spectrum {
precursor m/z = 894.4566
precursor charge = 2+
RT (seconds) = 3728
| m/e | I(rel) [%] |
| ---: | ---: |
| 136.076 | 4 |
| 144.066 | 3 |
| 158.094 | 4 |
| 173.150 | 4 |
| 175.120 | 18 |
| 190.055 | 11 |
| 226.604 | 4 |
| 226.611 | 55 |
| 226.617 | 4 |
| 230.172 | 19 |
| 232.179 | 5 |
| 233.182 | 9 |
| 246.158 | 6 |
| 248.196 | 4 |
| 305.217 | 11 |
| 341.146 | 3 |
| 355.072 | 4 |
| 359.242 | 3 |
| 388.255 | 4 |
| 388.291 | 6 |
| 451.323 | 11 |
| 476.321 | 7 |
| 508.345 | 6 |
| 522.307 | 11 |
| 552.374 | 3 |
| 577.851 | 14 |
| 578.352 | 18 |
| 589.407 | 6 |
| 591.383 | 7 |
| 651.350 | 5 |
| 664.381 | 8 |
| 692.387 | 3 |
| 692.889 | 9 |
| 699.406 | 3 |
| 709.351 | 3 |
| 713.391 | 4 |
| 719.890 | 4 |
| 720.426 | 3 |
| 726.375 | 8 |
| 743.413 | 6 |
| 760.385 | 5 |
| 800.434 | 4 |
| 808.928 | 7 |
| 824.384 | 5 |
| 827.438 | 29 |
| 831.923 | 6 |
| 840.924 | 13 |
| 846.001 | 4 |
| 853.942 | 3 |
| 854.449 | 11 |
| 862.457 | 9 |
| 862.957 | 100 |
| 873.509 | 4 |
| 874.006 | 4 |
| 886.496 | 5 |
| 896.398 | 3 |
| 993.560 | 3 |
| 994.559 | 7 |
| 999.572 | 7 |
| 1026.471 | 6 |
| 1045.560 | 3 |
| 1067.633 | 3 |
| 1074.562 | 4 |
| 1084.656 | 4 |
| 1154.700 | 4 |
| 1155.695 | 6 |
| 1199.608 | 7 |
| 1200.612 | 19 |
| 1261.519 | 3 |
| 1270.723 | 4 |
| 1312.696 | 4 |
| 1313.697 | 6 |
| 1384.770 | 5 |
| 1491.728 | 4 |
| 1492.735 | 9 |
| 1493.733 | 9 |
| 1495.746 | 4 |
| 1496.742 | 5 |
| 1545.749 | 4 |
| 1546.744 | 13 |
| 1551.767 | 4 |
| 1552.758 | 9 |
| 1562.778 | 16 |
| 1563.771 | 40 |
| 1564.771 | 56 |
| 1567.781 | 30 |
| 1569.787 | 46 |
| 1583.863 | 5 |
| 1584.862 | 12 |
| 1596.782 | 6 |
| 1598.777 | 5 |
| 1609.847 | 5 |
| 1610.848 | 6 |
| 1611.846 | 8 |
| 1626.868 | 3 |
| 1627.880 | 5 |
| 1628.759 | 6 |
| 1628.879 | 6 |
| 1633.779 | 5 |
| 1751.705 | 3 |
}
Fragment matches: y1+ (175.120), y2+ (246.158), y3+ (359.242), y4+ (522.307), y5+ (651.350), y7+ (1154.700), y7++ (577.851), y9++ (692.387), b1+ (190.055), y1-NH3+ (158.094), b3-CH4SO+ (341.146), precursor-CH4SO++ (862.457), imm Y (136.076), tag ion (305.217), y7++ isotope (578.352)
Best candidate: (+42.01)-M(+15.99)NTNDAK(+304.21)EYLAR
Certainty: fairly confident
Formula: C69[13C]7H123N19[15N]2O26S
Calculated monoisotopic mass: 1786.8844 Da
Precursor mass error: +7.9 ppm
Matched intensity: 13%
Bonds covered: 8 of 11
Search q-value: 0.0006
Observed mass: 1786.899 Da
Residues whose order the peaks leave open: N2-T3, N4-D5, A6-K7

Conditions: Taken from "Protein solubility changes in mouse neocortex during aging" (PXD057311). The biological source of the sample is Mus musculus. The protein sample was treated with trypsin for digestion. Acquisition details: instrument Orbitrap Exploris 480, fragmentation HCD.